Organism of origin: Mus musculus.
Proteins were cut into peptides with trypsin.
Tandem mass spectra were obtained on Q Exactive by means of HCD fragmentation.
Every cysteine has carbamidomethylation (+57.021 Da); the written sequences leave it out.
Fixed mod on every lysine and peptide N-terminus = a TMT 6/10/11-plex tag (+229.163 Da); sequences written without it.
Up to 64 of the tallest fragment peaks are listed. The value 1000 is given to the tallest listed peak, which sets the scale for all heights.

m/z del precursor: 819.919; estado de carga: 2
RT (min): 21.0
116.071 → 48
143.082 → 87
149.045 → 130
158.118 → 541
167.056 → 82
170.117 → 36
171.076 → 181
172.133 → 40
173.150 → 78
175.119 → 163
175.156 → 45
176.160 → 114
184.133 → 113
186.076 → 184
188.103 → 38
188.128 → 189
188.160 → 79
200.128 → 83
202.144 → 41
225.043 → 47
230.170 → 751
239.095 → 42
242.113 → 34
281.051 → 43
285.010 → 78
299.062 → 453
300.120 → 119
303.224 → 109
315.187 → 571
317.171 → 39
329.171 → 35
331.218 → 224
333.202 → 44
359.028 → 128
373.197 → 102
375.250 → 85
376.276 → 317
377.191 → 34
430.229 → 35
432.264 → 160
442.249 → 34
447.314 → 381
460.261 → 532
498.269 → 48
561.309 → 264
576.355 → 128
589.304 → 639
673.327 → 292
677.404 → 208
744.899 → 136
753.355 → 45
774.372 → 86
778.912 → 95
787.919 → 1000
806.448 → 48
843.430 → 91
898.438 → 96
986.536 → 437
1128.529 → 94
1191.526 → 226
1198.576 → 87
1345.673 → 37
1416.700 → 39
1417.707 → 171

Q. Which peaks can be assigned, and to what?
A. y1 +K = 376.276; y2 +A = 447.314; y3 +E = 576.355; y4 +T = 677.404; y5 +E = 806.448; b1 +T = 331.218; b2 +E = 460.261; b3 +E = 589.304; y7-CH4SO = 986.536; b2-H2O = 442.249; b6-CH4SO = 898.438; b8-CH4SO = 1128.529; a1 = 303.224; a2 = 432.264; a3 = 561.309; prec-CH4SO++ = 787.919; whole tag = 230.170

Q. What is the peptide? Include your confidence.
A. TEEPM[+15.9949]ETEAK, probability 99%

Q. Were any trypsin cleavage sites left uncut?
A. No, none.

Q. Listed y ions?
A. y1, y2, y3, y4 and y5.

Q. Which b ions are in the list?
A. b1, b2 and b3.